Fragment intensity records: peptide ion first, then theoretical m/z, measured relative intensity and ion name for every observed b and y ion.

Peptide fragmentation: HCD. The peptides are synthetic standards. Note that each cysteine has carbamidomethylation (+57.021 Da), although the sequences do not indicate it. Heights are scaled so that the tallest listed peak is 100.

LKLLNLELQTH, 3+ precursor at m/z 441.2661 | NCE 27
- 156.077 (38) y1
- 193.095 (1) y3^2
- 242.186 (11) b2
- 249.637 (13) y4^2
- 257.124 (56) y2
- 291.702 (4) b5^2
- 348.244 (5) b6^2
- 355.270 (10) b3
- 370.701 (6) y6^2
- 385.183 (23) y3
- 412.766 (2) b7^2
- 427.722 (1) y7^2
- 468.354 (9) b4
- 469.308 (5) b8^2
- 498.267 (100) y4
- 582.397 (30) b5
- 604.854 (13) y10^2
- 627.310 (41) y5
- 695.481 (19) b6
- 740.394 (8) y6
- 824.524 (9) b7
- 854.437 (3) y7
- 967.521 (1) y8

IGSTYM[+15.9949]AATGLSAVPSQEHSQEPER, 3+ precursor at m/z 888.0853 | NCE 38
- 171.113 (11) b2
- 175.119 (19) y1
- 258.145 (27) b3
- 359.193 (5) b4
- 401.214 (37) y3
- 441.707 (4) y7^2
- 506.228 (4) y8^2
- 530.257 (10) y4
- 570.257 (4) y9^2
- 613.773 (9) y10^2
- 658.315 (9) y5
- 662.300 (30) y11^2
- 711.834 (5) y12^2
- 745.348 (25) y6
- 747.353 (3) y13^2
- 882.406 (27) y7
- 1011.449 (11) y8
- 1139.508 (4) y9
- 1226.540 (8) y10
- 1323.592 (100) y11
- 1422.661 (8) y12
- 1493.698 (8) y13
- 1580.730 (5) y14
- 1750.835 (3) y16

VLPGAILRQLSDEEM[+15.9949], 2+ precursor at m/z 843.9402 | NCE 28
- 166.053 (100) y1
- 213.160 (78) b2
- 295.096 (15) y2
- 539.165 (7) y4
- 626.197 (10) y5
- 737.864 (81) y13^2
- 1023.441 (14) y8
- 1061.683 (20) b10
- 1148.715 (12) b11
- 1263.742 (9) b12
- 1392.785 (13) b13
- 1474.721 (9) y13

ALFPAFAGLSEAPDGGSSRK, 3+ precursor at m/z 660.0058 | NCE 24
- 147.113 (1) y1
- 185.128 (12) b2
- 296.164 (1) y6^2
- 332.197 (6) b3
- 402.204 (3) y8^2
- 437.723 (1) y9^2
- 545.760 (1) y11^2
- 591.321 (2) y6
- 602.302 (1) y12^2
- 630.813 (4) y13^2
- 647.355 (1) b6
- 666.331 (5) y14^2
- 706.348 (1) y7
- 739.865 (8) y15^2
- 775.384 (7) y16^2
- 803.401 (4) y8
- 823.910 (100) y17^2
- 874.438 (1) y9
- 897.444 (25) y18^2
- 1003.480 (1) y10
- 1090.512 (1) y11
- 1260.618 (1) y13

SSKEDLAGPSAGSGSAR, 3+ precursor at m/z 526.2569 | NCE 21
- 175.071 (2) b2
- 175.119 (2) y1
- 246.156 (2) y2
- 267.635 (2) y6^2
- 303.154 (3) y7^2
- 333.188 (3) y3
- 366.182 (7) b7^2
- 390.210 (16) y4
- 394.693 (5) b8^2
- 395.196 (88) y9^2
- 423.707 (65) y10^2
- 443.219 (7) b9^2
- 459.225 (7) y11^2
- 477.242 (20) y5
- 486.735 (17) b10^2
- 515.767 (2) y12^2
- 522.254 (16) b11^2
- 534.263 (100) y6
- 547.236 (3) b5
- 550.765 (10) b12^2
- 594.281 (6) b13^2
- 605.300 (27) y7
- 660.320 (12) b6
- 692.332 (14) y8
- 701.850 (3) y15^2
- 731.357 (33) b7
- 788.378 (44) b8
- 789.385 (22) y9
- 846.406 (6) y10
- 972.463 (5) b10

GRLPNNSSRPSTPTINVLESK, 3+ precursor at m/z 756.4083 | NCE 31
- 147.113 (21) y1
- 214.130 (5) b2
- 234.145 (65) y2
- 326.680 (1) b6^2
- 327.214 (4) b3
- 363.187 (17) y3
- 476.271 (14) y4
- 491.762 (18) b9^2
- 500.787 (2) y9^2
- 575.340 (3) y5
- 583.805 (1) b11^2
- 634.329 (16) b12^2
- 652.353 (3) b6
- 689.383 (5) y6
- 733.379 (40) b14^2
- 739.385 (3) b7
- 764.920 (1) y14^2
- 789.921 (35) b15^2
- 802.467 (1) y7
- 808.436 (2) y15^2
- 826.417 (2) b8
- 846.942 (100) b16^2
- 865.458 (1) y16^2
- 896.477 (63) b17^2
- 922.479 (2) y17^2
- 953.019 (37) b18^2
- 971.005 (9) y18^2
- 982.518 (3) b9
- 1000.567 (5) y9
- 1017.540 (76) b19^2
- 1027.547 (7) y19^2
- 1061.056 (13) b20^2
- 1285.700 (5) y12

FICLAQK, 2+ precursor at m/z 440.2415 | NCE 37
- 147.113 (43) y1
- 261.160 (17) b2
- 275.171 (46) y2
- 310.165 (2) y5^2
- 346.208 (100) y3
- 366.707 (1) y6^2
- 421.190 (13) b3
- 459.293 (34) y4
- 534.274 (1) b4
- 619.323 (84) y5
- 732.407 (13) y6

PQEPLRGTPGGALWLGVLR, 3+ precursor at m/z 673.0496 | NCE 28
- 175.119 (14) y1
- 226.119 (67) b2
- 288.203 (5) y2
- 355.161 (47) b3
- 361.203 (4) b6^2
- 372.232 (13) y6^2
- 387.271 (4) y3
- 389.714 (2) b7^2
- 428.774 (7) y7^2
- 440.238 (21) b8^2
- 444.293 (78) y4
- 488.764 (2) b9^2
- 517.275 (6) b10^2
- 545.786 (7) b11^2
- 557.377 (70) y5
- 569.840 (32) y11^2
- 581.304 (55) b12^2
- 637.846 (46) b13^2
- 730.886 (20) b14^2
- 743.456 (66) y6
- 778.421 (4) b7
- 787.428 (32) b15^2
- 815.939 (5) b16^2
- 831.994 (82) y16^2
- 856.540 (15) y7
- 865.473 (4) b17^2
- 879.468 (44) b8
- 896.515 (100) y17^2
- 960.544 (32) y18^2
- 984.599 (4) y9
- 1041.620 (5) y10
- 1090.564 (4) b11
- 1138.673 (9) y11
- 1161.601 (14) b12
- 1274.685 (14) b13

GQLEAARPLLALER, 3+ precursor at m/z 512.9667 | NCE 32
- 175.119 (10) y1
- 186.087 (35) b2
- 209.126 (1) y3^2
- 299.171 (4) b3
- 301.187 (1) y5^2
- 304.162 (1) y2
- 406.255 (1) y7^2
- 417.246 (2) y3
- 484.306 (3) y8^2
- 488.283 (7) y4
- 519.825 (11) y9^2
- 555.343 (44) y10^2
- 601.367 (3) y5
- 619.864 (71) y11^2
- 676.406 (100) y12^2
- 681.891 (1) b13^2
- 714.451 (1) y6
- 726.389 (1) b7
- 811.504 (10) y7